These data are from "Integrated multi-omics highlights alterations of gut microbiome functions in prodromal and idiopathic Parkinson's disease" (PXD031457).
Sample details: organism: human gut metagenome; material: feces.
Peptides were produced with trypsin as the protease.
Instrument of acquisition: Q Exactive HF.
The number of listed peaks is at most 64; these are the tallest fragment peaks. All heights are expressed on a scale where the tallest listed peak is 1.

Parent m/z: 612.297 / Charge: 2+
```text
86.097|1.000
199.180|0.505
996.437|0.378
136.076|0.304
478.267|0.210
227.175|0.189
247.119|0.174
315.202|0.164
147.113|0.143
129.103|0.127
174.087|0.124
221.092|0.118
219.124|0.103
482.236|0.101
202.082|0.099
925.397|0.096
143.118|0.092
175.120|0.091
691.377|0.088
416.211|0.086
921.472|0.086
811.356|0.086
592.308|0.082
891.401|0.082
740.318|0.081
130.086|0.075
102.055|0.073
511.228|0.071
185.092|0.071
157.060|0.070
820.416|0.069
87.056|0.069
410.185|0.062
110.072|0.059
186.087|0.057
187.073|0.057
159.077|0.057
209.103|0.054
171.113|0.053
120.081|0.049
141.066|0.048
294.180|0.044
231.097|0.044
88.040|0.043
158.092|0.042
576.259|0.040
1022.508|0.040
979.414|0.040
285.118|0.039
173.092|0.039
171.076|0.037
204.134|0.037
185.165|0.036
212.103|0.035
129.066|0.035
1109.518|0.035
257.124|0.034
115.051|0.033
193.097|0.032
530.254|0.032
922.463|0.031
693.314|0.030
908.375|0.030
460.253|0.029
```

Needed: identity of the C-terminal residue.
Lysine (K).

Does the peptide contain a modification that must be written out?
No, nothing to report.

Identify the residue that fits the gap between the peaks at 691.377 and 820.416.
The spacing of 129.039 matches glutamate (E), whose residue mass is 129.043.

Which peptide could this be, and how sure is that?
NSTTEVNPSFK - 99%

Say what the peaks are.
147.113  y1 +K
294.180  y2 +F
478.267  y4 +PS
592.308  y5 +N
691.377  y6 +V
820.416  y7 +E
921.472  y8 +T
1022.508  y9 +T
202.082  b2 +NS
129.103  y1-H2O
130.086  y1-NH3
460.253  y4-H2O
285.118  b3-H2O
87.056  a1
174.087  a2
102.055  imm. E
120.081  imm. F

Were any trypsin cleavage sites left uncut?
There are none.

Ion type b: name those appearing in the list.
b2.

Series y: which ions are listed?
y1, y2, y4, y5, y6, y7, y8 and y9.